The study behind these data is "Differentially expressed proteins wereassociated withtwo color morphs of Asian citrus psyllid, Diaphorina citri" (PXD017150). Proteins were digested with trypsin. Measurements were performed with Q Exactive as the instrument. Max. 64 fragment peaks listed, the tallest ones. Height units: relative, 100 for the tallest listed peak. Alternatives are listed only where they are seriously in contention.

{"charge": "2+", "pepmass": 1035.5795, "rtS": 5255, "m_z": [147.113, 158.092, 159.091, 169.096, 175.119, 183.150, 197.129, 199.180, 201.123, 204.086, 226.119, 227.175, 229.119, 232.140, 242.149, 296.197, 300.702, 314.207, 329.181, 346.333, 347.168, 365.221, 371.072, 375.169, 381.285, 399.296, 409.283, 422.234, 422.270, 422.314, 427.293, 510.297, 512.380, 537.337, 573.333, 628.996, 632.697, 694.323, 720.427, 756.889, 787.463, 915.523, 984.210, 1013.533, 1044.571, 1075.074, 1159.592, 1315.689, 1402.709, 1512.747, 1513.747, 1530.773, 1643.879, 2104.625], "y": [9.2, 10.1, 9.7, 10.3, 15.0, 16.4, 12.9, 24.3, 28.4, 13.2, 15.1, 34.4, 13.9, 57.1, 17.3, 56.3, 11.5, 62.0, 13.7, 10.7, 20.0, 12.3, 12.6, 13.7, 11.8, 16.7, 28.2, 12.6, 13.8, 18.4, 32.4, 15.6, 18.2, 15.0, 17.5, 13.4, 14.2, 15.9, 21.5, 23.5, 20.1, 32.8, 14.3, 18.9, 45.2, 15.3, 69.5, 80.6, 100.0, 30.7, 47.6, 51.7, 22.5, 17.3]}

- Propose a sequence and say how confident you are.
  {"ILSLIQSGVDEGATLLLDGR": "near certain"}

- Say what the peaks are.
  175.12 y(1); 232.14 y(2); 347.17 y(3); 573.33 y(5); 787.46 y(7); 915.52 y(9); 1044.57 y(10); 1159.59 y(11); 1315.69 y(13); 1402.71 y(14); 1530.77 y(15); 1643.88 y(16); 227.18 b(2); 314.21 b(3); 427.29 b(4); 158.09 y(1)-NH3; 1512.75 y(15)-H2O; 1513.75 y(15)-NH3; 756.89 y(15)-H2O++; 296.20 b(3)-H2O; 409.28 b(4)-H2O; 199.18 a(2); 399.30 a(4); 201.12 LS internal; 229.12 LD internal; 242.15 IQ internal; 329.18 IQS internal

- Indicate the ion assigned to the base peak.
  The m/z 1402.709 peak is y(14), meaning the last 14 residues (SGVDEGATLLLDGR), charge 1+.